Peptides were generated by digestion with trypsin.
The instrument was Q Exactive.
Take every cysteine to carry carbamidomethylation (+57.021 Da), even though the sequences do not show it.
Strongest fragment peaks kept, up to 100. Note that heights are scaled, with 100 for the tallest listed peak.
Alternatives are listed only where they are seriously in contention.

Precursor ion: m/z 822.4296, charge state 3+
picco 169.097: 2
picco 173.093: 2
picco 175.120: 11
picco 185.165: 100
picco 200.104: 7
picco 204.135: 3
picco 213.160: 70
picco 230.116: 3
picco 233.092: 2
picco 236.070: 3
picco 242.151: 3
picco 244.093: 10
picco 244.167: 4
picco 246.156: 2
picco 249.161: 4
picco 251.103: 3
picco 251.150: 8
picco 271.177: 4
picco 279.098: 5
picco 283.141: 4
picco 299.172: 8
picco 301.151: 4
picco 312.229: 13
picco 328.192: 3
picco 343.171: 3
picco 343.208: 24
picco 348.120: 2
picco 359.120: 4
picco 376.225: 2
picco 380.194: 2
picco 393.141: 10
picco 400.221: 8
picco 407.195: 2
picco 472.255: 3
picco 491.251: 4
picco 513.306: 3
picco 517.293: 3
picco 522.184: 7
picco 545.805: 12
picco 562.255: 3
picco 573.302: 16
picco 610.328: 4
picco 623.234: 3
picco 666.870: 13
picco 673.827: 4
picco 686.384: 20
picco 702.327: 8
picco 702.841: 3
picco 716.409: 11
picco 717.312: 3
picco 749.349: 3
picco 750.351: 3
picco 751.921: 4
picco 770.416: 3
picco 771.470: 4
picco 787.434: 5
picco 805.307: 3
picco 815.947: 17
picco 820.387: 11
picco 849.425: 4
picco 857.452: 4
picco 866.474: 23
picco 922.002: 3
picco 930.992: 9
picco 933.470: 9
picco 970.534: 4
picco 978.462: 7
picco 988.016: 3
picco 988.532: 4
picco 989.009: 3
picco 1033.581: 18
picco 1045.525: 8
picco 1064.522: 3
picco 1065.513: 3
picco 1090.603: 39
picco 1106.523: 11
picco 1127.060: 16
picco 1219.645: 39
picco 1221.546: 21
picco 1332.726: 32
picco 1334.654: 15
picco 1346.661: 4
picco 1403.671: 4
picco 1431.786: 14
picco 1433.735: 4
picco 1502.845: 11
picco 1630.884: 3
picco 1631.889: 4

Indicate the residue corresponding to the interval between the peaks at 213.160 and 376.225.
Gap of 163.065 observed, consistent with residue mass 163.063 for tyrosine (Y).

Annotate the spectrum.
int PA (169.097) | y1 (175.120) | a2 (185.165) | int GAA (200.104) | b2 (213.160) | int TGA (230.116) | int NE (244.093) | y2 (246.156) | int YD-CO (251.103) | int IH (251.150) | int YD (279.098) | int TGAA (301.151) | y3 (343.208) | int DNE (359.120) | b3 (376.225) | int YDN (393.141) | y4 (472.255) | b4 (491.251) | y9(2+) (517.293) | int YDNE (522.184) | y10(2+) (545.805) | y5 (573.302) | y11(2+) (610.328) | y12(2+) (666.870) | y6 (686.384) | y13(2+) (716.409) | b6-NH3 (717.312) | y14(2+) (751.921) | y15(2+) (787.434) | y16(2+) (815.947) | y17(2+) (866.474) | y18-H2O(2+) (922.002) | y18(2+) (930.992) | y19(2+) (988.016) | b19-NH3(2+) (989.009) | y9 (1033.581) | y20(2+) (1045.525) | y10 (1090.603) | y21(2+) (1127.060) | y11 (1219.645) | y12 (1332.726) | y13 (1431.786) | y14 (1502.845) | y16 (1630.884) | y16 isotope (1631.889)

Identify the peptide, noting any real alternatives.
VIYDNETGAAVIEGPIHLTEPAR (confidence 99%)
Likely co-fragmented peptide: GALGPGQMIAVDMAEGK [z=2] - y2 (204.135) | b3 (242.151) | b4 (299.172) | y7 (749.349) | y8 (820.387) | y9 (933.470) | y14 (1403.671)